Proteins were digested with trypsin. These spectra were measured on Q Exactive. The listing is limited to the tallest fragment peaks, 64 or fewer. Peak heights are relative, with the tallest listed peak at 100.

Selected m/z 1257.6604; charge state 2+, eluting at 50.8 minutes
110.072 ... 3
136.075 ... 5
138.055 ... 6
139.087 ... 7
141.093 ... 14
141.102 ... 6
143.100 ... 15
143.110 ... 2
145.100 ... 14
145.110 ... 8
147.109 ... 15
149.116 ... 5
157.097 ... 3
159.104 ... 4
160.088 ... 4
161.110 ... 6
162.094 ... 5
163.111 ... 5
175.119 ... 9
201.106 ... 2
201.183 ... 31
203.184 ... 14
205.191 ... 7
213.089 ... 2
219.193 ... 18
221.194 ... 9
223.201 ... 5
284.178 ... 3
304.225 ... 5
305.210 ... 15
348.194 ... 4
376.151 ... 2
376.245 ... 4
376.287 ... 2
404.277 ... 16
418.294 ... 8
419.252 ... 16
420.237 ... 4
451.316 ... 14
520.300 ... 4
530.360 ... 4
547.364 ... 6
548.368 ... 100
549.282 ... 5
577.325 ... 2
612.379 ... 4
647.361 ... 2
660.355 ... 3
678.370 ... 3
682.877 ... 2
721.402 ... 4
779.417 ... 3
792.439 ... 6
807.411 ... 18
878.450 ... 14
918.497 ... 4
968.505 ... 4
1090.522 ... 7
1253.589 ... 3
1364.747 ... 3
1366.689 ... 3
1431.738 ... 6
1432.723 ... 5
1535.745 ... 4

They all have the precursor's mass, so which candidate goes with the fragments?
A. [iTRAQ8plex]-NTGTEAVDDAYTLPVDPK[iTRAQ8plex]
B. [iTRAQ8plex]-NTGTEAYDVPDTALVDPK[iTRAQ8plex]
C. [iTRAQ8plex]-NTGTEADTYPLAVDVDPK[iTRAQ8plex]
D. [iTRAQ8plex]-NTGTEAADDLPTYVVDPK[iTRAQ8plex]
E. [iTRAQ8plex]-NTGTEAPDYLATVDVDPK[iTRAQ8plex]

E: [iTRAQ8plex]-NTGTEAPDYLATVDVDPK[iTRAQ8plex]. A count of matched b and y ions gives 8 for A, 8 for B, 8 for C, 8 for D and 10 for E.

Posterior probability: 99%
Fragment assignments:
- 451.316: y1
- 548.368: y2
- 419.252: b1
- 520.300: b2
- 577.325: b3
- 678.370: b4
- 807.411: b5
- 878.450: b6
- 1090.522: b8
- 1253.589: b9
- 530.360: y2-H2O
- 660.355: b4-H2O
- 779.417: a5
- 376.151: int(PDY)
- 136.075: immonium Y
- 305.210: cleaved tag